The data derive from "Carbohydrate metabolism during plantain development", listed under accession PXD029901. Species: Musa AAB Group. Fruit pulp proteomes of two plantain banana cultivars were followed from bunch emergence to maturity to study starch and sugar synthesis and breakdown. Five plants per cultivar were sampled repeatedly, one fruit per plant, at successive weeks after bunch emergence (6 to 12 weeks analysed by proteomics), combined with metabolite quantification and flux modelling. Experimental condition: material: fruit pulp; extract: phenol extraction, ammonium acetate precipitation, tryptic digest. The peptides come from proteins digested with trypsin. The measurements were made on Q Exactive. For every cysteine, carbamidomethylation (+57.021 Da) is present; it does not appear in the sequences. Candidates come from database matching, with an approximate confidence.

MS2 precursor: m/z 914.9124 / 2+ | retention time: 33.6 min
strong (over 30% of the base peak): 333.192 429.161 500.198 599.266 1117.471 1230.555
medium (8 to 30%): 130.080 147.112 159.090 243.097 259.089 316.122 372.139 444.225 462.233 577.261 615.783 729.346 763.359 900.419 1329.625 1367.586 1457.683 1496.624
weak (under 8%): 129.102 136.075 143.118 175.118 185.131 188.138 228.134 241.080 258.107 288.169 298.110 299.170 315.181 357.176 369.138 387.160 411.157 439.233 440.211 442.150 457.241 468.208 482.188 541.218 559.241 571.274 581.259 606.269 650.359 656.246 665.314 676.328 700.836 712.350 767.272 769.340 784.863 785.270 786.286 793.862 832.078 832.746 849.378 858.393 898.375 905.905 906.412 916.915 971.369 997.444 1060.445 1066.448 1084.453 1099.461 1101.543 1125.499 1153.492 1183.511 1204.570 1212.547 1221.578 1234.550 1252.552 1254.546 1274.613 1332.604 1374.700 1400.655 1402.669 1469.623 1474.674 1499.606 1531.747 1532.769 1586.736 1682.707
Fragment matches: 129.102 y1-H2O+, 147.112 y1+, 159.090 immonium W, 228.134 int(GAV), 241.080 int(EE-H2O), 243.097 b2+, 258.107 int(EGA), 259.089 int(EE), 315.181 y2-H2O+, 333.192 y2+, 357.176 int(EGAV), 372.139 b3+, 429.161 b4+, 442.150 int(GCHS), 444.225 y3-H2O+, 462.233 y3+, 482.188 b5-H2O+, 500.198 b5+, 559.241 y9++, 571.274 a6+, 577.261 y4+, 581.259 b6-H2O+, 599.266 b6+, 615.783 y10++, 665.314 y11++, 676.328 y5+, 700.836 y12++, 712.350 b7+, 729.346 y13++, 763.359 y6+, 784.863 y14-H2O++, 793.862 y14++, 849.378 y15-H2O++, 858.393 y15++, 900.419 y7+, 905.905 p-H2O++, 1060.445 y8+, 1099.461 y9-H2O+, 1117.471 y9+, 1125.499 a11+, 1153.492 b11+, 1212.547 y10-H2O+, 1230.555 y10+, 1234.550 b12-H2O+, 1252.552 b12+, 1329.625 y11+, 1367.586 b13+, 1400.655 y12+, 1457.683 y13+, 1496.624 b14+, 1586.736 y14+, 1682.707 b15+
Top candidate: [Acetyl]-AEEGAVIGCHSVDEWK (99%)
Calculated monoisotopic mass: 1827.8098 Da
Intensity explained: 81%
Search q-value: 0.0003
Neutral mass: 1827.810 Da